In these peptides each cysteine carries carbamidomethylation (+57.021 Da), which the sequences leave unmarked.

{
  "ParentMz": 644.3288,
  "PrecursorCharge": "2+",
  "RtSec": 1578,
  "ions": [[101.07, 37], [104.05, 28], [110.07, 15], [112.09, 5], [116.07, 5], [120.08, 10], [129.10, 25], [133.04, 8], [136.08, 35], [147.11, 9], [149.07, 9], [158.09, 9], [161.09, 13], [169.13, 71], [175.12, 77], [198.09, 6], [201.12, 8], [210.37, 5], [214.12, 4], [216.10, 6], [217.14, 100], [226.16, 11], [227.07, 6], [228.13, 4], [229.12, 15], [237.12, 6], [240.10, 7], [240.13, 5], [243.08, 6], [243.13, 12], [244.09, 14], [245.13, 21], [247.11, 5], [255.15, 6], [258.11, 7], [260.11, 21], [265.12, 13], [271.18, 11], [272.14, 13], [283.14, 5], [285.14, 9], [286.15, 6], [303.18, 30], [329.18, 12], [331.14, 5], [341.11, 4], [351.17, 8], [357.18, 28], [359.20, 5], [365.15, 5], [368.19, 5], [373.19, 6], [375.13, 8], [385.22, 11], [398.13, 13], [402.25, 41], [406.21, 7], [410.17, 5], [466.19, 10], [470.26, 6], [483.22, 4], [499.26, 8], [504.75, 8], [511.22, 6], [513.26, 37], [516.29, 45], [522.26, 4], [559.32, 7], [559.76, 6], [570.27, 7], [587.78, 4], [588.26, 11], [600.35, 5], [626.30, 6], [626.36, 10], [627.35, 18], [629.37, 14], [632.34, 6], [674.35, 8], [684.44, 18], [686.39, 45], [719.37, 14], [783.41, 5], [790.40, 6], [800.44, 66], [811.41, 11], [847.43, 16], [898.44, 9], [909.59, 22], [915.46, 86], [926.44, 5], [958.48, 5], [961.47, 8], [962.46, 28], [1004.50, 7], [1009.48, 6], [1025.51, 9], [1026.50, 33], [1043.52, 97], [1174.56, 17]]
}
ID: IMQDNGLNVQR
Estimated probability: 99%
Modified residues: none
Chemical formula: C52H90N18O18S
Precursor mass error: +2.3 ppm
Observed mass: 1286.643 Da
Order taken from the database: none
Labelled peaks: 175.12 = y1, 303.18 = y2, 402.25 = y3, 516.29 = y4, 629.37 = y5, 686.39 = y6, 800.44 = y7, 915.46 = y8, 1043.52 = y9, 522.26 = y9^2, 1174.56 = y10, 587.78 = y10^2, 245.13 = b2, 373.19 = b3, 158.09 = y1-NH3, 286.15 = y2-NH3, 385.22 = y3-NH3, 499.26 = y4-NH3, 783.41 = y7-NH3, 898.44 = y8-NH3, 1025.51 = y9-H2O, 1026.50 = y9-NH3, 513.26 = y9-H2O^2, 217.14 = a2, 214.12 = int NV, 216.10 = int QD-CO, 228.13 = int LN, 244.09 = int QD, 260.11 = int MQ, 375.13 = int MQD, 101.07 = imm Q, 104.05 = imm M, 112.09 = imm R-NH3

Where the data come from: Material from Actinia fragacea was analysed. Experimental condition: extract: SDT buffer protein extract, trypsin digest. Protease used: trypsin. Instrument: Q Exactive HF, HCD.